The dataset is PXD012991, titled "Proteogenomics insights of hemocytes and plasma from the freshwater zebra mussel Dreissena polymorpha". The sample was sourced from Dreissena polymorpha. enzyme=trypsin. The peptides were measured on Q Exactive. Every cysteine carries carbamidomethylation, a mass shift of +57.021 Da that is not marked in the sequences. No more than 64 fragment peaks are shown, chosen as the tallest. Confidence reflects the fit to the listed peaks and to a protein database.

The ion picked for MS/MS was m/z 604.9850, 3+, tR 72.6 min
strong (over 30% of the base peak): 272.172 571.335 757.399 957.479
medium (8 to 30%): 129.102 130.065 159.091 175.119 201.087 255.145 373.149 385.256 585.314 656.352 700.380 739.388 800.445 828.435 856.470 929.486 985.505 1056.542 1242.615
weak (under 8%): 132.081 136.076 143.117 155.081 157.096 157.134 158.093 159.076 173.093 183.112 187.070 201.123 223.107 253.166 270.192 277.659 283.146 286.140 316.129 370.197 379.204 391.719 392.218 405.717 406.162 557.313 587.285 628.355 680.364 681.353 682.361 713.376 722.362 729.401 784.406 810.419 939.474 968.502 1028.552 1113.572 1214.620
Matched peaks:
- int VG-CO, 129.102
- int AT-H2O, 155.081
- int VG, 157.096
- y1-NH3+, 158.093
- int GE-CO, 159.076
- imm(W), 159.091
- int AT, 173.093
- y1+, 175.119
- int GE, 187.070
- int EA, 201.087
- b2-NH3+, 253.166
- y2-NH3+, 255.145
- b2+, 270.192
- y2+, 272.172
- y4-NH3++, 277.659
- int EVG, 286.140
- int WE, 316.129
- b6-H2O++, 370.197
- int GEW, 373.149
- b6++, 379.204
- y3+, 385.256
- b7-H2O++, 405.717
- y4+, 571.335
- b4+, 585.314
- a5+, 628.355
- b5+, 656.352
- y5-H2O+, 682.361
- y5+, 700.380
- a6+, 729.401
- b6-H2O+, 739.388
- b6+, 757.399
- a7+, 800.445
- b7-H2O+, 810.419
- b7+, 828.435
- y7+, 856.470
- a8+, 929.486
- b8-H2O+, 939.474
- b8+, 957.479
- y8+, 985.505
- a9+, 1028.552
- b9+, 1056.542
- b10+, 1113.572
- a11+, 1214.620
- b11+, 1242.615
Possible sequences:
- IRWEATAEVGEWIPR [confident, 99%]
Error: +0.7 ppm
Explained intensity: 90%
Backbone bonds with an ion: 12 of 14
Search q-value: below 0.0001